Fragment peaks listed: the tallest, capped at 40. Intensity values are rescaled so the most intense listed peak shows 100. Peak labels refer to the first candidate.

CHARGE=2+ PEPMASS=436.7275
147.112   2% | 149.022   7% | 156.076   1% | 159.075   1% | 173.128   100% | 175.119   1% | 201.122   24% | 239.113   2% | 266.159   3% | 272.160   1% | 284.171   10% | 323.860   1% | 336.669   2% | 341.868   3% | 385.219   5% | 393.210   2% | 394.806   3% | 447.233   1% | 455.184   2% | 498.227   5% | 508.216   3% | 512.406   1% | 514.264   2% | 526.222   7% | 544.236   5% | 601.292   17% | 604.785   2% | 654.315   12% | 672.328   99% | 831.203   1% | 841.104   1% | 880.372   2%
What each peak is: 147.112 = y1, 159.075 = int AS, 173.128 = a2, 201.122 = b2, 239.113 = int TH, 266.159 = y2-18, 272.160 = b3, 284.171 = y2, 336.669 = y6(2+), 385.219 = y3, 393.210 = y7(2+), 455.184 = int SETH, 514.264 = y4, 601.292 = y5, 654.315 = y6-18, 672.328 = y6
Candidates: {"SIASETHK": "firm"}
Modifications: none
Monoisotopic mass: 871.4399 Da
Share of listed intensity explained: 86%
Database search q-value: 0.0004
Protein: Poly(U)-binding-splicing factor PUF60 (PUF60, Q9UHX1)
Position in protein: 520-527
Neutral mass: 871.440 Da
Residues the ladder does not order: none

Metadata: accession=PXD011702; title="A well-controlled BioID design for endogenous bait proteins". Taxonomy: Homo sapiens. The sample: strain: HCT116; material: cells; treatment: doxorubicin and biotin; dose: doxorubicin 1 µM; biotin 50 µM; time: 24 h; medium: McCoy's 5A with dialyzed FBS; extract: streptavidin enrichment of biotinylated proteins. Digestion of the proteins employed trypsin. Run on Q Exactive. The peak lists were processed by MaxQuant, which moves fragments of known charge to their 1+ m/z.